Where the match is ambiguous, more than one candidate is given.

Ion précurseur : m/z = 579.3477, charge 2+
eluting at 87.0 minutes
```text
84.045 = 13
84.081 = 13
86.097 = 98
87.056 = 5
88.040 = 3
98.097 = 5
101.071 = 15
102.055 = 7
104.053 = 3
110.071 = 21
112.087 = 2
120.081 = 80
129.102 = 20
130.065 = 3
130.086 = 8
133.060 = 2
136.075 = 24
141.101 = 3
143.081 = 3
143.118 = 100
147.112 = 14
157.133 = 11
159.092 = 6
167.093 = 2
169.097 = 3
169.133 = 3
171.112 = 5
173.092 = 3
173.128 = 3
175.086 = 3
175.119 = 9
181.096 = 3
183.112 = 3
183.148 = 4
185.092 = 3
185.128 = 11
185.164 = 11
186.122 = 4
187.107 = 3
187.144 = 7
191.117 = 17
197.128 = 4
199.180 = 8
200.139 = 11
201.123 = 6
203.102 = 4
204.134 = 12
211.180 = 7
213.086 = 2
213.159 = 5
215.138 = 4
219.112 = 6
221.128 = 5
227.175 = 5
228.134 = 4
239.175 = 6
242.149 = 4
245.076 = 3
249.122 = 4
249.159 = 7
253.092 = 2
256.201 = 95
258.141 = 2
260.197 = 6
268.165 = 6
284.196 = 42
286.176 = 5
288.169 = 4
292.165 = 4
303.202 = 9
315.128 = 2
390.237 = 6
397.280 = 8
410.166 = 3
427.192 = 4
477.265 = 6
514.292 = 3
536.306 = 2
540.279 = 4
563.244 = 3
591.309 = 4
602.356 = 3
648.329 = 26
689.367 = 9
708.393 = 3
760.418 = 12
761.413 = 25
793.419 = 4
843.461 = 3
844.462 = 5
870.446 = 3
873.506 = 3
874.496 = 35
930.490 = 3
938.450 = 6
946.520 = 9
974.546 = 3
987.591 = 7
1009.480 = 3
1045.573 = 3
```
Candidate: (+57.02)-LLIIGNSSVGK (30%) / (+57.02)-LLLIGNSSVGK (30%) / (+57.02)-ILIIGNSSVGK (30%)
The sequence fits with Ile and with Leu.
Precursor neutral mass: 1156.681 Da
Peak identities (first sequence): 84.081 (K-NH3 immonium); 86.097 (L/I immonium); 87.056 (N immonium); 129.102 (y1-H2O); 130.086 (y1-NH3); 143.118 (a1); 147.112 (y1); 171.112 (b1); 186.122 (y2-H2O); 187.107 (y2-NH3); 199.180 (internal LI-CO); 204.134 (y2); 227.175 (internal LI); 256.201 (a2); 284.196 (b2); 286.176 (y3-NH3); 303.202 (y3); 390.237 (y4); 397.280 (b3); 477.265 (y5); 591.309 (y6); 648.329 (y7); 761.413 (y8); 874.496 (y9)

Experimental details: Sample source (organism): Mus musculus. Sample conditions: genotype: wild type. The enzyme used for digestion was trypsin. Acquisition details: instrument Q Exactive Plus, fragmentation HCD.